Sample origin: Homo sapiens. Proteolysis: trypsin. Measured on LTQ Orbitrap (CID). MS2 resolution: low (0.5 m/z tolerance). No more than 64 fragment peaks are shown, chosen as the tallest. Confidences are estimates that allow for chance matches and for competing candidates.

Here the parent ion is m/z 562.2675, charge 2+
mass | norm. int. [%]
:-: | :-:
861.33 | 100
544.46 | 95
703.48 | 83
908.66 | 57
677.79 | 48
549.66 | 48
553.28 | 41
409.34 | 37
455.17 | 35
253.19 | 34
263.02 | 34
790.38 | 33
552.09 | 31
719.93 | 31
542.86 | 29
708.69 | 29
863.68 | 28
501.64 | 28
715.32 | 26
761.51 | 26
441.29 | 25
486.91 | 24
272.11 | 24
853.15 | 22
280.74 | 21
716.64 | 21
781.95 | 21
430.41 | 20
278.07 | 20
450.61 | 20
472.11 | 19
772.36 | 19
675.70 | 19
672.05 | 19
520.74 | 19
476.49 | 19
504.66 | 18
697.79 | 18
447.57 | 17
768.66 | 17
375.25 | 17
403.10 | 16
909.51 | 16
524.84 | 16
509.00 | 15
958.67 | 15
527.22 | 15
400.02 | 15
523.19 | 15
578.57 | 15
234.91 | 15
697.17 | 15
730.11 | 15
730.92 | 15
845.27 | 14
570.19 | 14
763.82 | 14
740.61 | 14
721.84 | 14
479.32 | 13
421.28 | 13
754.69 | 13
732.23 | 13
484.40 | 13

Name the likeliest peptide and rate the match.
FDASFFGVHP (confidence 99%)

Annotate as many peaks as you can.
y2 at 253.19, b2 at 263.02, b4-H2O at 403.10, y4 at 409.34, b4 at 421.28, precursor-H2O 2+ at 553.28, y6 at 703.48, b6 at 715.32, b7 at 772.36, y7 at 790.38, y8 at 861.33

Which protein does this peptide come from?
Fatty acid synthase (FASN, P49327), residues 60 to 69.